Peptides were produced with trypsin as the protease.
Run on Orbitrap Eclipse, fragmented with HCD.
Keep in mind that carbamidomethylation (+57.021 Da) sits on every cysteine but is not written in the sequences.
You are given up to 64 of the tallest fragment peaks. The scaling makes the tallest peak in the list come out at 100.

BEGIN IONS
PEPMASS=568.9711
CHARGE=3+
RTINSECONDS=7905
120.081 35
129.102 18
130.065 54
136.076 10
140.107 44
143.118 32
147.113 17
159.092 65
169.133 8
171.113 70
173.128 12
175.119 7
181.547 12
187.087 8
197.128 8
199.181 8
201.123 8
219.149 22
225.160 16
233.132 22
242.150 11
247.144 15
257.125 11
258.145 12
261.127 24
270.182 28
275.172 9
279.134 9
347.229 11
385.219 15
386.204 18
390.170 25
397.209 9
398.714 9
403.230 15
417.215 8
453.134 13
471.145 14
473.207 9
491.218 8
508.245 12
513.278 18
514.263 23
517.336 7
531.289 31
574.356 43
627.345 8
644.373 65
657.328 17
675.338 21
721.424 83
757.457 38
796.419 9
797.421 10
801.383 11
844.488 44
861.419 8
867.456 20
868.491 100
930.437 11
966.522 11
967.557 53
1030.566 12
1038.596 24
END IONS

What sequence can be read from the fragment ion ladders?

The neutral mass is 1703.891 Da for the 3+ precursor at m/z 568.9711.

y ions: C-terminus first, starting mass water plus a proton (19.018):
y1 147.113: +128.095 = K
y2 275.172: +128.059 = Q
y3 403.230: +128.058 = Q
y4 531.289: +128.059 = Q
y5 644.373: +113.084 = L/I
y6 757.457: +113.084 = L/I
y7 844.488: +87.031 = S
y8 1030.566: +186.078 = W
Difference between MH+ and the last y ion: 674.33 = a gap, left open

b series, N-terminal residue first, counted from a proton (1.007):
b2 261.127: +260.120 = a gap consistent with L/I + M(+15.99), or P + Y
b3 390.170: +129.043 = E
b4 491.218: +101.048 = T
b? 675.338: +184.120 = a gap consistent with A + L/I
b? 861.419: +186.081 = W

These singly charged ions give only part of the sequence: (260.120 Da)ET(184.120 Da)WSLLQQQK. L stands for leucine or isoleucine, which have the same mass.

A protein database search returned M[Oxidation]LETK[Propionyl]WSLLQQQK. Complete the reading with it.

260.120 = M[Oxidation]L (calculated 260.119)
184.120 = K[Propionyl] (calculated 184.121)
Its calculated mass is 1703.892 Da, and the precursor gives 1703.891.

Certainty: 90%
Interpreted peaks: 129.102 y1-H2O, 147.113 y1, 159.092 immonium W, 197.128 b2-CH4SO, 233.132 a2, 258.145 y2-NH3, 261.127 b2, 275.172 y2, 385.219 y3-H2O, 386.204 y3-NH3, 390.170 b3, 403.230 y3, 473.207 b4-H2O, 491.218 b4, 513.278 y4-H2O, 514.263 y4-NH3, 531.289 y4, 627.345 y5-NH3, 644.373 y5, 657.328 b5-H2O, 675.338 b5, 757.457 y6, 797.421 b6-CH4SO, 844.488 y7, 861.419 b6, 930.437 b7-H2O, 1030.566 y8